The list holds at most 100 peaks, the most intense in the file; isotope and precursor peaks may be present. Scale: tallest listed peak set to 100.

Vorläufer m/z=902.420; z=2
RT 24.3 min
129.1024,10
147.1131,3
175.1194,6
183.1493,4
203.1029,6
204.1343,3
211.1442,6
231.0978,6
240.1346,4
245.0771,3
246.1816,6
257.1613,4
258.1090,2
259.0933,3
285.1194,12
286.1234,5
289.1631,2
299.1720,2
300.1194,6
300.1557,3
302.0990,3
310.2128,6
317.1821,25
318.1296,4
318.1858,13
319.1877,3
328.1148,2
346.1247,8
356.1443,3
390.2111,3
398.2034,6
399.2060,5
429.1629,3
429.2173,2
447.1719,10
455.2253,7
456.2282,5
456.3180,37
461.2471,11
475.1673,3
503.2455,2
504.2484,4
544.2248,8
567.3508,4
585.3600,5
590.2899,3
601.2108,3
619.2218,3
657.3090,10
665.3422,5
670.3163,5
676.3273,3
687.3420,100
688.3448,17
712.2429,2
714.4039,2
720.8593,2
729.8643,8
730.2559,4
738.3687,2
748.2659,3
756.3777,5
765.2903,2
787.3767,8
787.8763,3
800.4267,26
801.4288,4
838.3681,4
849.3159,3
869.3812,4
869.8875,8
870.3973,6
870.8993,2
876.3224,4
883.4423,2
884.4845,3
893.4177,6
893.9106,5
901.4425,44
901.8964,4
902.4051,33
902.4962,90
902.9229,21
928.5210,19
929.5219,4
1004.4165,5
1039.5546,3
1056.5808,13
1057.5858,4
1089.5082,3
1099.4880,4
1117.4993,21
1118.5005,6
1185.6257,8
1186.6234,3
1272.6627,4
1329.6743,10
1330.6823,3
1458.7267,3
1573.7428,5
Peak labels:
- 175.12: y1
- 289.16: y2
- 390.21: y3
- 461.25: y4
- 590.29: y5
- 687.34: y6
- 800.43: y7
- 928.52: y8
- 1056.58: y9
- 1185.63: y10
- 1272.66: y11
- 1329.67: y12
- 665.34: y12^2+
- 1458.73: y13
- 729.86: y13^2+
- 1573.74: y14
- 787.38: y14^2+
- 231.10: b2
- 346.12: b3
- 475.17: b4
- 619.22: b6
- 748.27: b7
- 876.32: b8
- 1004.42: b9
- 1117.50: b10
- 670.32: y6-17
- 1039.55: y9-17
- 720.86: y13-18^2+
- 328.11: b3-18
- 601.21: b6-18
- 730.26: b7-18
- 1099.49: b10-18
- 203.10: a2
- 318.13: a3
- 447.17: a4
- 1089.51: a10
- 893.42: precursor-18^2+
- 183.15: IP-28 internal
- 211.14: IP internal
- 245.08: ED internal
- 257.16: QK internal
- 258.11: EQ internal
- 302.10: DEG internal
- 688.34: y6 isotope
- 787.88: y14^2+ isotope
- 801.43: y7 isotope
- 929.52: y8 isotope
- 1057.59: y9 isotope
- 1118.50: b10 isotope
- 1186.62: y10 isotope
- 1330.68: y12 isotope
Proposed peptide: TEDEGSEQKIPEATNR [very high]
Formula: C72H118N22O32; Matched intensity: 47%; Taxon: Homo sapiens; Precursor neutral mass: 1802.825 Da

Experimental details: Sample organism: Homo sapiens. Sample details: clinical group: histologically normal; time: fetal; material: gut; extract: basic reversed-phase peptide fractionation; method: basic reversed-phase fractionation, LTQ Orbitrap Elite; fraction: 05. Fragmentation used: HCD.